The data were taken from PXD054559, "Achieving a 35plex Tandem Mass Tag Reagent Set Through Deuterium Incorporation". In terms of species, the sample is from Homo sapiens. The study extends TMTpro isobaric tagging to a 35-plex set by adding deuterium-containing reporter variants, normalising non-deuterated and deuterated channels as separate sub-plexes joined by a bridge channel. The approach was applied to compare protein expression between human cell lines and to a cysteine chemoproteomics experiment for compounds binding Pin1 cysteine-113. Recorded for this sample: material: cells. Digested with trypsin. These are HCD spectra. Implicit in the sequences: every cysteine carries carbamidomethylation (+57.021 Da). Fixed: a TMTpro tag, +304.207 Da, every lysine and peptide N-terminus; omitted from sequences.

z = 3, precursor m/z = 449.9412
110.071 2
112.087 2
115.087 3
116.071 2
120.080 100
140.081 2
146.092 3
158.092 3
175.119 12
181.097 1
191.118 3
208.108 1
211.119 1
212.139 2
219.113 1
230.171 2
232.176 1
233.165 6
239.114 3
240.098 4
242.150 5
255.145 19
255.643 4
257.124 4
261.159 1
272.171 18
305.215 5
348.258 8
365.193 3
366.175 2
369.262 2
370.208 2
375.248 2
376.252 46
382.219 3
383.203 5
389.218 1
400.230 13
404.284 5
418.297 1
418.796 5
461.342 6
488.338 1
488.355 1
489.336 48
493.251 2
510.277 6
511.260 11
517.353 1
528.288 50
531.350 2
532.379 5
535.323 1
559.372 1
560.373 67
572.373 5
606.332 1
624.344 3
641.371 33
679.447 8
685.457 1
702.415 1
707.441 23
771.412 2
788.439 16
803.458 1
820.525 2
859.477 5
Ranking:
1) AIAFLQQPR: confident, 99%
Modifications: only the fixed ones
Elemental formula: C56[13C]7H103N15[15N]2O15
Precursor mass error: +1.7 ppm
Explained intensity: 88%
Bond coverage: 8 of 8
From protein: Trifunctional purine biosynthetic protein adenosine-3 (GART, P22102)
Taxon: Homo sapiens
Neutral mass: 1346.802 Da
Order not fixed by the main ion series: none
Interpreted peaks: 112.087 imm R-NH3, 120.080 imm F, 158.092 y1-NH3, 175.119 y1, 191.118 int AF-CO, 219.113 int AF, 233.165 int FL-CO, 242.150 int LQ, 255.145 y2-NH3, 257.124 int QQ, 261.159 int FL, 272.171 y2, 305.215 whole tag, 348.258 a1, 370.208 int LQQ, 376.252 b1, 382.219 y3-H2O, 383.203 y3-NH3, 389.218 int FLQ, 400.230 y3, 461.342 a2, 489.336 b2, 510.277 y4-H2O, 511.260 y4-NH3, 528.288 y4, 532.379 a3, 560.373 b3, 624.344 y5-NH3, 641.371 y5, 679.447 a4, 707.441 b4, 771.412 y6-NH3, 788.439 y6, 820.525 b5, 859.477 y7